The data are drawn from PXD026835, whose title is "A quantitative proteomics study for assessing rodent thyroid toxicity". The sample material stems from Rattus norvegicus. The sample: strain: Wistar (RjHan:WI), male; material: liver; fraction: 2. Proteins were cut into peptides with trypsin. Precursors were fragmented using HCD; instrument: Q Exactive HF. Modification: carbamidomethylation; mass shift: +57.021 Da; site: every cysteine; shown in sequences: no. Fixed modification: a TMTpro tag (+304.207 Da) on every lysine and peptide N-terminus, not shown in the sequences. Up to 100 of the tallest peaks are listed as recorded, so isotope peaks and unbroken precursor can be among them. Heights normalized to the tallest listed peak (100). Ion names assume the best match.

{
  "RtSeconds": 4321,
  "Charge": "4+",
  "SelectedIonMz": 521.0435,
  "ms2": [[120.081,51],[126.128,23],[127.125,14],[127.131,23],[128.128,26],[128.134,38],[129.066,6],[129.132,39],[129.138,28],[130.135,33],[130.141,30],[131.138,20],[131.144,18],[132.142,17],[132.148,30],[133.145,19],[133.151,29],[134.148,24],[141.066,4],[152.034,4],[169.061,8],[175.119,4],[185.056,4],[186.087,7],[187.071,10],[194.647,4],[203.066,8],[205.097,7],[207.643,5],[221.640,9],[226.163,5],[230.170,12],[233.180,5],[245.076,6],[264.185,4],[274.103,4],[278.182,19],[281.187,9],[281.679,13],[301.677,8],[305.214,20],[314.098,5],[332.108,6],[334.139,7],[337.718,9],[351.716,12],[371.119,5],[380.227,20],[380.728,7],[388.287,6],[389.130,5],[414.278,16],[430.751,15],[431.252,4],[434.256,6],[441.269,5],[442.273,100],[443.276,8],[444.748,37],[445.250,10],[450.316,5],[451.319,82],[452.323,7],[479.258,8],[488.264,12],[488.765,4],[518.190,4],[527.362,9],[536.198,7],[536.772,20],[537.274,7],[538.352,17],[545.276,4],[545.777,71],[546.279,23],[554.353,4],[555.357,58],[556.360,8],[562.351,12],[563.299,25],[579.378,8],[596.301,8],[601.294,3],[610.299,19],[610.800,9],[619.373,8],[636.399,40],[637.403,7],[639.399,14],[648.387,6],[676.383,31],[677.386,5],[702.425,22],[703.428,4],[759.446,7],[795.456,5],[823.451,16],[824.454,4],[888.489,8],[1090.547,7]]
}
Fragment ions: {"120.081": "Imm-F", "126.128": "reporter", "127.125": "reporter", "127.131": "reporter", "128.128": "reporter", "128.134": "reporter", "129.132": "reporter", "129.138": "reporter", "130.135": "reporter", "130.141": "reporter", "131.138": "reporter", "131.144": "reporter", "132.142": "reporter", "132.148": "reporter", "133.145": "reporter", "133.151": "reporter", "134.148": "reporter", "169.061": "GE-H2O internal", "185.056": "SD-H2O internal", "186.087": "GQ internal", "187.071": "GE internal", "203.066": "SD internal", "205.097": "FG internal", "221.640": "b1 2+", "226.163": "y1 2+", "245.076": "DE internal", "274.103": "GES internal", "278.182": "b2 2+", "281.679": "y2-NH3 2+", "305.214": "intact tag", "314.098": "ESD-H2O internal", "332.108": "ESD internal", "334.139": "FGE internal", "351.716": "b3 2+", "380.227": "b4 2+", "380.728": "b4 2+ isotope", "389.130": "GESD internal", "414.278": "a1", "442.273": "b1", "443.276": "b1 isotope", "444.748": "b5 2+", "445.250": "b5 2+ isotope", "451.319": "y1", "452.323": "y1 isotope", "479.258": "b6-H2O 2+", "488.264": "b6 2+", "488.765": "b6 2+ isotope", "527.362": "a2", "536.772": "b7-H2O 2+", "537.274": "b7-H2O 2+ isotope", "545.777": "b7 2+", "546.279": "b7 2+ isotope", "555.357": "b2", "556.360": "b2 isotope", "562.351": "y2-NH3", "579.378": "y2", "601.294": "b8-H2O 2+", "610.299": "b8 2+", "610.800": "b8 2+ isotope", "619.373": "y3-NH3", "636.399": "y3", "637.403": "y3 isotope", "702.425": "b3", "703.428": "b3 isotope", "759.446": "b4", "888.489": "b5", "1090.547": "b7"}
Likeliest peptide: HIFGESDELIGQK
Estimated probability: 99%
Chemical formula: C81[13C]14H151N19[15N]4O28 | Intensity explained: 83% | Bond coverage: 11 of 12 | Precursor neutral mass: 2080.145 Da | Order not fixed by the main ion series: none